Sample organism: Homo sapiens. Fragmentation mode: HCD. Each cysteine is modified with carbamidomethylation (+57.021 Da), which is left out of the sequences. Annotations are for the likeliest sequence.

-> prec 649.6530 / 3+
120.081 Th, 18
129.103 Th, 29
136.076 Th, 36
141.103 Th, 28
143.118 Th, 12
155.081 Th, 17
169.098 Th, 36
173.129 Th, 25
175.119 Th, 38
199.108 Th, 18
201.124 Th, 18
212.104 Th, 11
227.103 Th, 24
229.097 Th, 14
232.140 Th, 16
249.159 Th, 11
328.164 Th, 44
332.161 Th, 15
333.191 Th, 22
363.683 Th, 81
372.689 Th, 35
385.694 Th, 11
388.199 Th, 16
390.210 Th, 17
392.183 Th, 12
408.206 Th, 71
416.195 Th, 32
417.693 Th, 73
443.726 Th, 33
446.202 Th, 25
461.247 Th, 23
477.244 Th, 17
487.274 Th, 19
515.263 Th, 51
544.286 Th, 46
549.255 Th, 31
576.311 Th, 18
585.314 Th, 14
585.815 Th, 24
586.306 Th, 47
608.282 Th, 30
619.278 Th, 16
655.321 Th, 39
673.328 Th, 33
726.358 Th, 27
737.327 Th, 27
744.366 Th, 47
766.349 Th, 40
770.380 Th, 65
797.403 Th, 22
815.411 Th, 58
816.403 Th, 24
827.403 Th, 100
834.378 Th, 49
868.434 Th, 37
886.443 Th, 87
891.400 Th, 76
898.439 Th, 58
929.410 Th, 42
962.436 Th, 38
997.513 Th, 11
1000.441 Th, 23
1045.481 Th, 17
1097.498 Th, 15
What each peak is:
175.119	y1+
232.140	y2+
333.191	y3+
461.247	y4+
608.282	y5+
737.327	y6+
834.378	y7+
417.693	y7++
891.400	y8+
446.202	y8++
962.436	y9+
868.434	y18++
155.081	b2+
212.104	b3+
416.195	b5+
515.263	b6+
586.306	b7+
673.328	b8+
744.366	b9+
815.411	b10+
886.443	b11+
544.286	y5-CH4SO+
770.380	y7-CH4SO+
385.694	y7-CH4SO++
827.403	y8-CH4SO+
898.439	y9-CH4SO+
997.513	y10-CH4SO+
655.321	b8-H2O+
726.358	b9-H2O+
797.403	b10-H2O+
388.199	a5+
199.108	internal-PE-CO
227.103	internal-PE
120.081	imm F
Suggested sequence: PGGGFVASAAAVAGPEM[+15.9949]QTGR 99%
Modified residues: oxidation on M17
Chemical formula: C82H131N25O28S
Monoisotopic mass: 1945.9316 Da
Matched intensity: 61%
Species: Homo sapiens
Precursor neutral mass: 1945.937 Da
Residues whose order the peaks leave open: P1-G2, G4-F5